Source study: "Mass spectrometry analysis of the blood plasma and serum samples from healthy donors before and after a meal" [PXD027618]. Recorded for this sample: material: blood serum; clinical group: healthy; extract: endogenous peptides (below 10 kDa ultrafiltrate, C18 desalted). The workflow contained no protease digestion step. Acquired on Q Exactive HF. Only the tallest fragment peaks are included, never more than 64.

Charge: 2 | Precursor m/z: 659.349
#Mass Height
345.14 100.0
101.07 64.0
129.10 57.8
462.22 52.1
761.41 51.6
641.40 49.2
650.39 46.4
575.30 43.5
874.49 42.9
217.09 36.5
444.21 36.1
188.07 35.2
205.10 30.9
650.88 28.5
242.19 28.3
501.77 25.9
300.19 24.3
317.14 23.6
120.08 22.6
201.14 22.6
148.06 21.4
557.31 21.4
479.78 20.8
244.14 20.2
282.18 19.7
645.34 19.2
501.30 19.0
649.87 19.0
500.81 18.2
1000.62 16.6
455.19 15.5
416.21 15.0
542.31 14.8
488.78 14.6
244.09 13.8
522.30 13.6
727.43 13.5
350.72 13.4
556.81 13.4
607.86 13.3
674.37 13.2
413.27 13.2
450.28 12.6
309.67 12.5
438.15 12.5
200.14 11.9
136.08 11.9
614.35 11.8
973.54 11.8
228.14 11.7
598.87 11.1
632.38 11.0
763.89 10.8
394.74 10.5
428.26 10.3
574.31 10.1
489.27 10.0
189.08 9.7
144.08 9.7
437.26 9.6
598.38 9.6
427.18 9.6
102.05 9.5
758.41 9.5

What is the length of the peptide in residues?
The peptide is 12 residues long.

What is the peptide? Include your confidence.
#1 TDQVLSVLKGEE: 0.99

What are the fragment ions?
345.14 b3, 101.07 immonium Q, 462.22 y4, 761.41 y7, 575.30 y5, 874.49 y8, 444.21 b4, 317.14 a3, 148.06 y1, 416.21 a4, 542.31 y10-18^2, 674.37 y6, 413.27 LSVL internal, 973.54 y9, 427.18 b4-17, 102.05 immonium E